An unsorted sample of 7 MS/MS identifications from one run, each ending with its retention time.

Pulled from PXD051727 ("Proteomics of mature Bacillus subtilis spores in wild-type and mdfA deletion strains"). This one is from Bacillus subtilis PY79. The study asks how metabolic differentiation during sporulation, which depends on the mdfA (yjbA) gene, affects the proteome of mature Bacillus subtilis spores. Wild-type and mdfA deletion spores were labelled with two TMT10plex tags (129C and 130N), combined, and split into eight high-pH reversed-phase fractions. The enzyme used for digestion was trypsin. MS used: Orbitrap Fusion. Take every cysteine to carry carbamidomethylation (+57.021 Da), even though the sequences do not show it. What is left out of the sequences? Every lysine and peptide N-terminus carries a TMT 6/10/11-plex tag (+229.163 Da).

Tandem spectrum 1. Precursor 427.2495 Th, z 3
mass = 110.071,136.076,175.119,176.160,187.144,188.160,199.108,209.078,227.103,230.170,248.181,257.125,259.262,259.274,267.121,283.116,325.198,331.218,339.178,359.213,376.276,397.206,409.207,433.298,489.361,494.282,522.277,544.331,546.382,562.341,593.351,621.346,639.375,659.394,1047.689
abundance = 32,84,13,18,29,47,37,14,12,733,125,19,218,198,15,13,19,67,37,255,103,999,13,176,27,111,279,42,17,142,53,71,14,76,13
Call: EYVPEGK [confident]
Identified fragments: [(376.276, "y1"), (433.298, "y2"), (562.341, "y3"), (659.394, "y4"), (359.213, "b1"), (522.277, "b2"), (621.346, "b3"), (544.331, "y3-H2O"), (331.218, "a1"), (494.282, "a2"), (593.351, "a3"), (136.076, "imm(Y)"), (230.170, "cleaved tag")]
RT (min): 36.7

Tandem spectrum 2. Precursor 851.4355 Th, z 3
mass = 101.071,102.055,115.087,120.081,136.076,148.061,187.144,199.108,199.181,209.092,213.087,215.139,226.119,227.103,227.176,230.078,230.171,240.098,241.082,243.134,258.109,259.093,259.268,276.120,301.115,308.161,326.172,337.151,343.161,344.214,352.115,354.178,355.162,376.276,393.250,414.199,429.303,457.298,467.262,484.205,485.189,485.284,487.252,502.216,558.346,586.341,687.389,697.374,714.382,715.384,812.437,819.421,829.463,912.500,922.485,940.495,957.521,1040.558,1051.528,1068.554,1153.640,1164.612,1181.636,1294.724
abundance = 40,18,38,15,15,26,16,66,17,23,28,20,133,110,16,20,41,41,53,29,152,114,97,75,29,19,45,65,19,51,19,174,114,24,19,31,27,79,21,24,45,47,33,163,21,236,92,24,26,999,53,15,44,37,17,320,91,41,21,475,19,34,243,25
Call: NLEEPQQLLETLADNLPEQE [confident]
Identified fragments: [(148.061, "y1"), (276.120, "y2"), (502.216, "y4"), (344.214, "b1"), (457.298, "b2"), (586.341, "b3"), (715.384, "b4"), (812.437, "b5"), (940.495, "b6"), (1068.554, "b7"), (1181.636, "b8"), (1294.724, "b9"), (258.109, "y2-H2O"), (259.093, "y2-NH3"), (484.205, "y4-H2O"), (485.189, "y4-NH3"), (697.374, "b4-H2O"), (922.485, "b6-H2O"), (1051.528, "b7-NH3"), (1164.612, "b8-NH3"), (429.303, "a2"), (558.346, "a3"), (687.389, "a4"), (912.500, "a6"), (1040.558, "a7"), (1153.640, "a8"), (187.144, "int TL-CO"), (199.108, "int EP-CO"), (199.181, "int LL-CO"), (209.092, "int EP-H2O"), (215.139, "int TL"), (226.119, "int PQ"), (227.103, "int EP"), (227.176, "int LL"), (230.078, "int DN"), (243.134, "int LE"), (301.115, "int ADN"), (337.151, "int EPQ-H2O"), (343.161, "int DNL"), (354.178, "int PQQ"), (355.162, "int EPQ"), (414.199, "int LADN"), (467.262, "int PQQL"), (101.071, "imm(Q)"), (102.055, "imm(E)"), (230.171, "cleaved tag")]
RT (min): 112.3

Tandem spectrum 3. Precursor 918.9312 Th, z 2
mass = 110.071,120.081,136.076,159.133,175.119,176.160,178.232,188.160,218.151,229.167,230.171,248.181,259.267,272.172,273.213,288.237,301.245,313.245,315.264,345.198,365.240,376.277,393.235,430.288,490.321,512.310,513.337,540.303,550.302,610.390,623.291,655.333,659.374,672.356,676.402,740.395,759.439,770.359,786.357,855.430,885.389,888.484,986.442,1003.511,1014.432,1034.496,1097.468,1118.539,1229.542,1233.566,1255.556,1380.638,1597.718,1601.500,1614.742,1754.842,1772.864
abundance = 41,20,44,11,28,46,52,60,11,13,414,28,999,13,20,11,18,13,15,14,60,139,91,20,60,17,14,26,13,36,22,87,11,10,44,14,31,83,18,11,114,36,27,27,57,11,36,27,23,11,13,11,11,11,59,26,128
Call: YFDDDEM(+15.99)WNK [confident]
Identified fragments: [(376.277, "y1"), (490.321, "y2"), (676.402, "y3"), (393.235, "b1"), (540.303, "b2"), (655.333, "b3"), (770.359, "b4"), (885.389, "b5"), (1014.432, "b6"), (659.374, "y3-NH3"), (759.439, "y4-CH4SO"), (888.484, "y5-CH4SO"), (1003.511, "y6-CH4SO"), (1118.539, "y7-CH4SO"), (1233.566, "y8-CH4SO"), (1380.638, "y9-CH4SO"), (1097.468, "b7-CH4SO"), (365.240, "a1"), (512.310, "a2"), (120.081, "imm(F)"), (136.076, "imm(Y)"), (230.171, "cleaved tag")]
RT (min): 60.6

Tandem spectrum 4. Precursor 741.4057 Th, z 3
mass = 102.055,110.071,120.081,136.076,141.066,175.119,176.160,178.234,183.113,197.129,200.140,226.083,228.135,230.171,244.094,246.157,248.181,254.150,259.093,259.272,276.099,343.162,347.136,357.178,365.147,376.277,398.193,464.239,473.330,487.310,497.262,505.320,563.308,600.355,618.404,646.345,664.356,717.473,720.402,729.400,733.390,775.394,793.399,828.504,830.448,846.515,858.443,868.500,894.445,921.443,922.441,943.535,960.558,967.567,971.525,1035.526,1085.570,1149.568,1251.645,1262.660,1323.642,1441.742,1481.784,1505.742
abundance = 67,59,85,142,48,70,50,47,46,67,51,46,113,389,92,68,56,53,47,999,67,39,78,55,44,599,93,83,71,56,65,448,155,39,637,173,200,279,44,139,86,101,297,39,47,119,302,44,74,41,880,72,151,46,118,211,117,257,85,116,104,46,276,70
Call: SM(+15.99)VTEEINLNEVLEK [confident]
Identified fragments: [(376.277, "y1"), (505.320, "y2"), (618.404, "y3"), (717.473, "y4"), (846.515, "y5"), (960.558, "y6"), (464.239, "b2"), (563.308, "b3"), (664.356, "b4"), (793.399, "b5"), (922.441, "b6"), (1035.526, "b7"), (1149.568, "b8"), (1262.660, "b9"), (1505.742, "b11"), (487.310, "y2-H2O"), (828.504, "y5-H2O"), (943.535, "y6-NH3"), (600.355, "b4-CH4SO"), (646.345, "b4-H2O"), (729.400, "b5-CH4SO"), (775.394, "b5-H2O"), (858.443, "b6-CH4SO"), (971.525, "b7-CH4SO"), (1085.570, "b8-CH4SO"), (1441.742, "b11-CH4SO"), (894.445, "a6"), (200.140, "int IN-CO"), (226.083, "int NE-H2O"), (228.135, "int IN"), (244.094, "int NE"), (259.093, "int EE"), (343.162, "int NEV"), (357.178, "int EIN"), (102.055, "imm(E)"), (230.171, "cleaved tag")]
RT (min): 82.4

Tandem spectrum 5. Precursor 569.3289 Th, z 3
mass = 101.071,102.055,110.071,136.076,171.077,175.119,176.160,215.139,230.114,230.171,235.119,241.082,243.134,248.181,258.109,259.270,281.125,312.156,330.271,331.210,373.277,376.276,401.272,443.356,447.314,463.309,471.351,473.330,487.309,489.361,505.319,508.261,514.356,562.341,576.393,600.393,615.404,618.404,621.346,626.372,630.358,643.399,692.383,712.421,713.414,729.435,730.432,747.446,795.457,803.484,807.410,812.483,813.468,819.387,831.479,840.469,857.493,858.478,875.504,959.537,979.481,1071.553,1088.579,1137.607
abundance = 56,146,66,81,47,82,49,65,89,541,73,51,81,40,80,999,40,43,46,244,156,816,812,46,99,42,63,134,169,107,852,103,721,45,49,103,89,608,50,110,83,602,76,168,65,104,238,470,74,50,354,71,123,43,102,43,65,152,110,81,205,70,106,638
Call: AVRQM(+15.99)QEELK [confident]
Identified fragments: [(376.276, "y1"), (489.361, "y2"), (618.404, "y3"), (747.446, "y4"), (875.504, "y5"), (831.479, "b5"), (959.537, "b6"), (1088.579, "b7"), (471.351, "y2-H2O"), (600.393, "y3-H2O"), (729.435, "y4-H2O"), (857.493, "y5-H2O"), (858.478, "y5-NH3"), (813.468, "b5-H2O"), (1071.553, "b7-NH3"), (101.071, "imm(Q)"), (102.055, "imm(E)"), (230.171, "cleaved tag")]
RT (min): 45.6

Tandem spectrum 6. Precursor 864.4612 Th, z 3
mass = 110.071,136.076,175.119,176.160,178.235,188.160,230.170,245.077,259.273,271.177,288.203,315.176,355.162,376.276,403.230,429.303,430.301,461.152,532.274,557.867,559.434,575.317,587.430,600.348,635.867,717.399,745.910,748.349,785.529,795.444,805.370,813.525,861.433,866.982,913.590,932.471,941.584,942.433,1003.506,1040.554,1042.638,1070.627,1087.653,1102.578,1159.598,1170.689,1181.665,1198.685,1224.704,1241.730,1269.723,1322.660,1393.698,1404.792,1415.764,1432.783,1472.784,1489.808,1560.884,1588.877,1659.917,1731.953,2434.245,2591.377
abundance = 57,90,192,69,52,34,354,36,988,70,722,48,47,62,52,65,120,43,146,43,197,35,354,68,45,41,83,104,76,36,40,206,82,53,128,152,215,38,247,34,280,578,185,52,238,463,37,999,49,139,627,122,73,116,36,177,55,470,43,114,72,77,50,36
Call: KPEQEQAYGVAAITDEDLR [confident]
Identified fragments: [(175.119, "y1"), (288.203, "y2"), (403.230, "y3"), (532.274, "y4"), (748.349, "y6"), (861.433, "y7"), (932.471, "y8"), (1003.506, "y9"), (1102.578, "y10"), (1159.598, "y11"), (1322.660, "y12"), (1393.698, "y13"), (587.430, "b1"), (813.525, "b3"), (941.584, "b4"), (1070.627, "b5"), (1198.685, "b6"), (1269.723, "b7"), (1432.783, "b8"), (1489.808, "b9"), (1588.877, "b10"), (1659.917, "b11"), (271.177, "y2-NH3"), (1181.665, "b6-NH3"), (1415.764, "b8-NH3"), (1472.784, "b9-NH3"), (559.434, "a1"), (785.529, "a3"), (913.590, "a4"), (1042.638, "a5"), (1170.689, "a6"), (1241.730, "a7"), (1404.792, "a8"), (1560.884, "a10"), (2591.377, "precursor"), (245.077, "int DE"), (355.162, "int PEQ"), (461.152, "int TDED"), (136.076, "imm(Y)"), (230.170, "cleaved tag")]
RT (min): 59.4

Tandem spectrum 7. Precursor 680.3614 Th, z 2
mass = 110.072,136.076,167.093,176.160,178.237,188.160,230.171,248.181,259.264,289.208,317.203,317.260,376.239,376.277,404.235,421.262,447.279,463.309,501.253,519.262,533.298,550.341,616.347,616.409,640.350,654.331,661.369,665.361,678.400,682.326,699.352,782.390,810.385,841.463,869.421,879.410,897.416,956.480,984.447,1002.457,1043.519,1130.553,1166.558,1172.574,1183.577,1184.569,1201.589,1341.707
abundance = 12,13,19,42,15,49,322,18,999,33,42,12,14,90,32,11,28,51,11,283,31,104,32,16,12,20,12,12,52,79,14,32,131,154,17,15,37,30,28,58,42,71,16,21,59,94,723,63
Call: SSDYQSSK [confident]
Identified fragments: [(376.277, "y1"), (463.309, "y2"), (550.341, "y3"), (678.400, "y4"), (841.463, "y5"), (1043.519, "y7"), (317.203, "b1"), (404.235, "b2"), (519.262, "b3"), (682.326, "b4"), (810.385, "b5"), (897.416, "b6"), (984.447, "b7"), (661.369, "y4-NH3"), (501.253, "b3-H2O"), (879.410, "b6-H2O"), (289.208, "a1"), (376.239, "a2"), (654.331, "a4"), (782.390, "a5"), (869.421, "a6"), (136.076, "imm(Y)"), (230.171, "cleaved tag")]
RT (min): 17.3